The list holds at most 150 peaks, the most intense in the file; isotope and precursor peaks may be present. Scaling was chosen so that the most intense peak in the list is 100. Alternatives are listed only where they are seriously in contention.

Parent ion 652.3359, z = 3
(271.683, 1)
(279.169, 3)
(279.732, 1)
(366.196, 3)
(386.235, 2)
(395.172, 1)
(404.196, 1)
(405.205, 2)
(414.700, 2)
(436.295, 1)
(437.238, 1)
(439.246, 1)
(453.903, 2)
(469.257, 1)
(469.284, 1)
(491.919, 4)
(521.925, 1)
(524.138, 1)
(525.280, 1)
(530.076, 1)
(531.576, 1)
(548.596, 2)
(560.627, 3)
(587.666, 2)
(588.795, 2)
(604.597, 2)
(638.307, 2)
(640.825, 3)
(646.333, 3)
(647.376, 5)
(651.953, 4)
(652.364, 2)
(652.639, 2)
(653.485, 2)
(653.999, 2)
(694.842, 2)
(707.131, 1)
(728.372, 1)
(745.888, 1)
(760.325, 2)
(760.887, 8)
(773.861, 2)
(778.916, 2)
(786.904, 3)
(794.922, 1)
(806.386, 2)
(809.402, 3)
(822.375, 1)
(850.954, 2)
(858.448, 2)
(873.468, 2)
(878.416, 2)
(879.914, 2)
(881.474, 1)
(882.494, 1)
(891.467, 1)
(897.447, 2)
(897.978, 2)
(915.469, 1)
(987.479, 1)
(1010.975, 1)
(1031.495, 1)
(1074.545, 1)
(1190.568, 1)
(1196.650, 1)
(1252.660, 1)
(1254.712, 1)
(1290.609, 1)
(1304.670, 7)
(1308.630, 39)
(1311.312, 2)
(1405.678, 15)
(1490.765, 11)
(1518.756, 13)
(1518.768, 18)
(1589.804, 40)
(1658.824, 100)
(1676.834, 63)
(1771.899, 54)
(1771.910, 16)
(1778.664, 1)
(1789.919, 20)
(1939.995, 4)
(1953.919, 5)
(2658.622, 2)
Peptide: EHQK[Lactyl]GRPTSTNPIASIF - 40%
Observed mass: 1953.986 Da
Interpreted peaks:
* 279.169 = y2
* 366.196 = y3
* 437.238 = y4
* 647.376 = y6
* 395.172 = b3
* 1308.630 = b11
* 1405.678 = b12
* 1518.768 = b13
* 1589.804 = b14
* 1676.834 = b15
* 1789.919 = b16
* 588.795 = b10-18(2+)
* 1290.609 = b11-18
* 1658.824 = b15-18
* 1771.910 = b16-18
* 1490.765 = a13
* 646.333 = parent-18(3+)

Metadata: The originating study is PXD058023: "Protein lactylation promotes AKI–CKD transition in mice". Sample organism: Mus musculus. Experimental condition: material: kidney. Digestion was done with trypsin. MS instrument: timsTOF Pro. Fragments with a clear isotope pattern were recalculated as singly charged ions.